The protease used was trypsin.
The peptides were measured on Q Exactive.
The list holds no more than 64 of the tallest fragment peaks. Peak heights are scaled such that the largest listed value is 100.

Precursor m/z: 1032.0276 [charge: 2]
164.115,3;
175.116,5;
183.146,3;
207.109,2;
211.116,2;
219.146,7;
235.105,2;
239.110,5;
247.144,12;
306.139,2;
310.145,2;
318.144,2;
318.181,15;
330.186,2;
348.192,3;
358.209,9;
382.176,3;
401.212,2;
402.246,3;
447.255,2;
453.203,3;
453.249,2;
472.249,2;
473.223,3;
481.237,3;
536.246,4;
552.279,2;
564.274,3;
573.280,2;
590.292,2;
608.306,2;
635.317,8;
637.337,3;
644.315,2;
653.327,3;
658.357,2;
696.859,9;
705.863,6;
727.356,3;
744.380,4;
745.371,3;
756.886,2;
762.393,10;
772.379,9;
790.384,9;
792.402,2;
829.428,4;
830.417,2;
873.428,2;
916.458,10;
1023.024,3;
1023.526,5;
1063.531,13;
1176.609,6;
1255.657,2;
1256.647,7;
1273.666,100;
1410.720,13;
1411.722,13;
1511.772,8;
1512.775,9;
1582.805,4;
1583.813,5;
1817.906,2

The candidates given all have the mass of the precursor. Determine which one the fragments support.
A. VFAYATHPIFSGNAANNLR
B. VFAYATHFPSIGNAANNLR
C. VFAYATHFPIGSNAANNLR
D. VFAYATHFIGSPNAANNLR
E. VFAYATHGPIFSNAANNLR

Which one? A, VFAYATHPIFSGNAANNLR.

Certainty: 0.99
Ions assigned:
1273.666,y12
318.181,b3
1063.531,y10
1411.722,y13+i
1410.720,y13
247.144,b2
762.393,a7
916.458,y9
772.379,b7-H2O
358.209,int. PIF
696.859,y13-H2O(2+)
790.384,b7
1512.775,y14+i
635.317,b6-H2O
1511.772,y14
219.146,a2
1256.647,y12-NH3
1176.609,y11
705.863,y13(2+)
1583.813,y15+i
1023.526,precursor-NH3(2+)
175.116,y1
829.428,y8
1582.805,y15
637.337,y12(2+)
382.176,int. FAY
402.246,y3
348.192,int. IFS
653.327,b6
481.237,b4
1023.024,precursor-H2O(2+)
873.428,y16(2+)
235.105,int. AY
658.357,y6
453.249,a4
1255.657,y12-H2O
552.279,b5